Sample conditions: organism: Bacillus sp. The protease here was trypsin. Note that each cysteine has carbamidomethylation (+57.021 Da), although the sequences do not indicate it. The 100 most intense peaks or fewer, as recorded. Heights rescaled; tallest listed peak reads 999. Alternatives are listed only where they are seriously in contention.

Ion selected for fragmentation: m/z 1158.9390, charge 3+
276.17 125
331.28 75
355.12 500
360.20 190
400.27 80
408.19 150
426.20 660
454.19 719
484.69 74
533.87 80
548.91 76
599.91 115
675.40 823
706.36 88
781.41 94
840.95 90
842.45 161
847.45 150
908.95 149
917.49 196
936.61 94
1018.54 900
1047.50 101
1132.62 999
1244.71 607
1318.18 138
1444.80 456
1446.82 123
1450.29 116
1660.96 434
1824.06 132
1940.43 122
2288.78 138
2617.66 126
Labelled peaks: y3 +KPR = 400.27; y6 +GAF = 675.40; y9 +AGN = 917.49; y10 +T = 1018.54; y12 +II = 1244.71; y14 +TV = 1444.80; b4 = 355.12; b5 +V = 454.19; b8 +FKL = 842.45; a5 = 426.20; internal-FK = 276.17
Proposed sequence: [-17.0265]-QADGVFKLVTNEETHYSKTVIITAGNGAFKPR
Chance of being right: 0.90
Modified residues: cyclisation to pyroglutamate on the N-terminus
Elemental formula: C156H244N42O48
Calculated monoisotopic mass: 3473.7943 Da
Matched intensity: 58%
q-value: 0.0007
Neutral mass: 3473.795 Da